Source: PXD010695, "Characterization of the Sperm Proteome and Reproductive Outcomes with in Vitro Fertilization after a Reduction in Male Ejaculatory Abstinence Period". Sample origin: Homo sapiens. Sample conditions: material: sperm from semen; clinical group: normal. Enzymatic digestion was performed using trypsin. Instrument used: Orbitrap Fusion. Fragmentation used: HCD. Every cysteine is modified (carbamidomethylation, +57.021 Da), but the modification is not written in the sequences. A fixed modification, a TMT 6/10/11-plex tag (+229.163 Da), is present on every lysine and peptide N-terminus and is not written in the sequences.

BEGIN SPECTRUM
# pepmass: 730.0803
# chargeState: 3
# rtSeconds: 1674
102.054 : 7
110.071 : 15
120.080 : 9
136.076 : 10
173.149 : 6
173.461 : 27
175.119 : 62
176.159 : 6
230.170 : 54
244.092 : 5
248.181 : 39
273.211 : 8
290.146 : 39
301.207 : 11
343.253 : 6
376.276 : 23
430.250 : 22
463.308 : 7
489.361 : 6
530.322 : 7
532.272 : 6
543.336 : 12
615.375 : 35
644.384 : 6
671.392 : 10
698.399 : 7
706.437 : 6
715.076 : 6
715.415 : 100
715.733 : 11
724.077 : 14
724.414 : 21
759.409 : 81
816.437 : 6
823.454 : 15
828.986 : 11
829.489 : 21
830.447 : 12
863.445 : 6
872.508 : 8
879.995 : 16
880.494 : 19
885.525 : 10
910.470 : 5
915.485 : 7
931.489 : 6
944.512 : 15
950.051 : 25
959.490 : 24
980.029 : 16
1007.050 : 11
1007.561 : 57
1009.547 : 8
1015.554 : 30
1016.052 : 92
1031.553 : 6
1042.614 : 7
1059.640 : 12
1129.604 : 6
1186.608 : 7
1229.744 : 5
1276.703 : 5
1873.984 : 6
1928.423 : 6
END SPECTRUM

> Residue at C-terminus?
The residue is arginine (R).

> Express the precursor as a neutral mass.
Taking the proton mass 1.00728 off the m/z and then multiplying by 3 gives 2187.219 Da.

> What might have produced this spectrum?
AEITDAEGLGLKLEDR 0.99

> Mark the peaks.
| m/z | ion |
|---|---|
| 102.054 | imm(E) |
| 175.119 | y1 |
| 230.170 | cleaved tag |
| 273.211 | a1 |
| 290.146 | y2 |
| 301.207 | b1 |
| 430.250 | b2 |
| 530.322 | y7(2+) |
| 532.272 | y4 |
| 543.336 | b3 |
| 615.375 | y9(2+) |
| 644.384 | b4 |
| 715.415 | y11(2+) |
| 724.077 | p-H2O(3+) |
| 724.414 | p-H2O(3+)+i |
| 759.409 | b5 |
| 823.454 | y13(2+) |
| 828.986 | b12(2+) |
| 829.489 | b12(2+)+i |
| 830.447 | b6 |
| 872.508 | y5-NH3 |
| 879.995 | y14(2+) |
| 880.494 | y14(2+)+i |
| 885.525 | b13(2+) |
| 931.489 | a7 |
| 944.512 | y15(2+) |
| 950.051 | b14(2+) |
| 959.490 | b7 |
| 1007.561 | b15(2+) |
| 1042.614 | y7-NH3 |
| 1059.640 | y7 |
| 1129.604 | b9 |
| 1186.608 | b10 |
| 1229.744 | y9 |